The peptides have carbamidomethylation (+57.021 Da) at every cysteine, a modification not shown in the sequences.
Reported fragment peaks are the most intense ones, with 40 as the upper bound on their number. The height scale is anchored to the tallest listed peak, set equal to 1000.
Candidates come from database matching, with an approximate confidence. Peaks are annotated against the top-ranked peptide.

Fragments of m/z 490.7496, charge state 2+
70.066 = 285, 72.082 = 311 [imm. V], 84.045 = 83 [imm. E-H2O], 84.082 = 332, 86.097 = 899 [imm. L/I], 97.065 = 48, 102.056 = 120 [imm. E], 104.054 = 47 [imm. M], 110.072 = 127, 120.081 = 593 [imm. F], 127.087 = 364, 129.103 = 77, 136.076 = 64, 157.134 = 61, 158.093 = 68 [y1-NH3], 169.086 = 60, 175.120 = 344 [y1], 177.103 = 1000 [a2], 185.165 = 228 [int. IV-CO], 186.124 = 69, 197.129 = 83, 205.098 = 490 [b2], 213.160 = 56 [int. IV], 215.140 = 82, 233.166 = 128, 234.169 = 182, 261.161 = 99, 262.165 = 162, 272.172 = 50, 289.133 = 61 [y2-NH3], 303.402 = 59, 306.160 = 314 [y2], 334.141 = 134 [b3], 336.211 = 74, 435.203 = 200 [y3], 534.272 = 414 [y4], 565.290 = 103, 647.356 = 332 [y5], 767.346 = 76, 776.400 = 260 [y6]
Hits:
* GFEIVEMR 99%
Molecular formula: C43H69N11O13S
Calculated monoisotopic mass: 979.4797 Da
Error: +5.0 ppm
Explained intensity: 70%
Protein match: Nucleoside diphosphate kinase (ndk, Q6M0I7)
Observed mass: 979.485 Da
Residues the ladder does not order: G1-F2

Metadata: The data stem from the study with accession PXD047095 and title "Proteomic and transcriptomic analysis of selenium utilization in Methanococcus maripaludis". Source species: Methanococcus maripaludis. Cell pellets lysed in urea/thiourea, reduced with DTT, alkylated with iodoacetamide, trypsin digested, ZipTip C18 desalted; nanoLC on Acclaim PepMap C18 with label-free DDA on a Q Exactive HF via NanoMate. Recorded for this sample: strain: JJ (DSM 2067); genome: CP026606; material: cells; medium: McSe medium. Digest: trypsin. Which fragmentation method? HCD.